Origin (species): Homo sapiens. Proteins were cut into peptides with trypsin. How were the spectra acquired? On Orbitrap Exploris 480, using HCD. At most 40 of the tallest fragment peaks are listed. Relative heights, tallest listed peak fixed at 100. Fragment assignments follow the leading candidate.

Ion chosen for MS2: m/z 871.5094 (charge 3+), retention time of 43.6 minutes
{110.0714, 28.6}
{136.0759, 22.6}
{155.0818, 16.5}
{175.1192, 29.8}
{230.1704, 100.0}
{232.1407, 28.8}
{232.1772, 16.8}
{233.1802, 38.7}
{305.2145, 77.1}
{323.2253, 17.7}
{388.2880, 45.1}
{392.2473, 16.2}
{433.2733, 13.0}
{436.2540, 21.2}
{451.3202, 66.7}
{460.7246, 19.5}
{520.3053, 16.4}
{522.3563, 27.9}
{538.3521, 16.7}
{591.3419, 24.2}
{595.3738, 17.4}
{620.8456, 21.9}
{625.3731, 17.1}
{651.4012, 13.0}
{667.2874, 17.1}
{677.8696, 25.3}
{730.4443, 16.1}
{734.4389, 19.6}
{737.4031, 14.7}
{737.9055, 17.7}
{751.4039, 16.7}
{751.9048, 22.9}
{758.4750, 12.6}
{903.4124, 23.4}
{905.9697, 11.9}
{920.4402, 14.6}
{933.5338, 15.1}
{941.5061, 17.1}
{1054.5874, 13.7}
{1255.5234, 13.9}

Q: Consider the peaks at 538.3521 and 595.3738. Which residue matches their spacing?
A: Difference 57.0217, in line with glycine (G) (residue mass 57.0215).

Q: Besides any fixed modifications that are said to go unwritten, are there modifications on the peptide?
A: Yes, the peptide is modified: a TMTpro tag on the N-terminus, a TMTpro tag on K6 and a TMTpro tag on K16.

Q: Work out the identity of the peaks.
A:
whole tag	305.2145
y1	451.3202
b3	591.3419
y3	595.3738
b6++	625.3731
y6	941.5061
y2	538.3521
b2	520.3053
b1	392.2473
b8++	730.4443
y7	1054.5874

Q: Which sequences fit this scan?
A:
* [TMTpro]-SQAPEK[TMTpro]PLVISQMGSK[TMTpro] (99%)

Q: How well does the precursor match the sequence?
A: The m/z should be 871.5136 in theory, so the error is -4.8 ppm.